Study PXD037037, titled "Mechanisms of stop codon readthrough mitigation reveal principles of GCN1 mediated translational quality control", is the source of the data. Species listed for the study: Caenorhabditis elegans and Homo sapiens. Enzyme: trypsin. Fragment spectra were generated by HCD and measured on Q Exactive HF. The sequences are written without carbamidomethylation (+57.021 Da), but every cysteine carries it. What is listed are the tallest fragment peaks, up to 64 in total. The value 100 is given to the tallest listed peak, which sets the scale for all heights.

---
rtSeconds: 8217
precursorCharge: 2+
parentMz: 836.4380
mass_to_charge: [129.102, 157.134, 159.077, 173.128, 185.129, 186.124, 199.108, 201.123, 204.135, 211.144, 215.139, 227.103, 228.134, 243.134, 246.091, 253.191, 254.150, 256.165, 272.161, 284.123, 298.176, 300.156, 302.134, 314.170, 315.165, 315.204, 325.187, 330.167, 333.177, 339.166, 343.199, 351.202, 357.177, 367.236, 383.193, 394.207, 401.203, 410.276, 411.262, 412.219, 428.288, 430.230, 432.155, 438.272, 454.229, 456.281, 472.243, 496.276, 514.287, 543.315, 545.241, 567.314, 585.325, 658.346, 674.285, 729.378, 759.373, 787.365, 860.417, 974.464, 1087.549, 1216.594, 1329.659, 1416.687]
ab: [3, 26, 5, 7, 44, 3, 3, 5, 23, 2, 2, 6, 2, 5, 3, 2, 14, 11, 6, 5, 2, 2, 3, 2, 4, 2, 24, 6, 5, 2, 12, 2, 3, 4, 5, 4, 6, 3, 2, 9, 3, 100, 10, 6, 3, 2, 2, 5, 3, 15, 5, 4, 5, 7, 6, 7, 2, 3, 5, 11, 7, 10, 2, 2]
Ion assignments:
m/z 129.102: y1-H2O
m/z 157.134: a2
m/z 159.077: internal AS
m/z 173.128: internal SI-CO
m/z 185.129: b2
m/z 186.124: y2-H2O
m/z 199.108: internal PE-CO
m/z 201.123: internal SI
m/z 204.135: y2
m/z 211.144: internal IP
m/z 215.139: internal IE-CO
m/z 227.103: internal PE
m/z 228.134: internal IN
m/z 243.134: internal IE
m/z 246.091: internal NM
m/z 254.150: internal LAS-H2O
m/z 256.165: b3
m/z 272.161: internal LAS
m/z 284.123: internal PEG
m/z 300.156: internal ADI
m/z 315.165: y3-H2O
m/z 315.204: a4
m/z 325.187: b4-H2O
m/z 330.167: internal SIE
m/z 333.177: y3
m/z 339.166: internal EIN-H2O
m/z 343.199: b4
m/z 357.177: internal EIN
m/z 401.203: internal ASIE
m/z 412.219: y4-H2O
m/z 428.288: a5
m/z 430.230: y4
m/z 432.155: internal NMAD
m/z 438.272: b5-H2O
m/z 456.281: b5
m/z 543.315: y5
m/z 567.314: b6-H2O
m/z 585.325: b6
m/z 658.346: y6
m/z 729.378: y7
m/z 860.417: y8
m/z 974.464: y9
m/z 1087.549: y10
m/z 1216.594: y11
Best match: ALASIEINMADIPEGK
Conf.: 0.99
Competing matches: none close
Modified residues: none
Calculated mass: 1670.8549 Da
Matched intensity: 87%
Backbone bonds with an ion: 13 of 15
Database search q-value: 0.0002
Organism: Caenorhabditis elegans
Precursor neutral mass: 1670.861 Da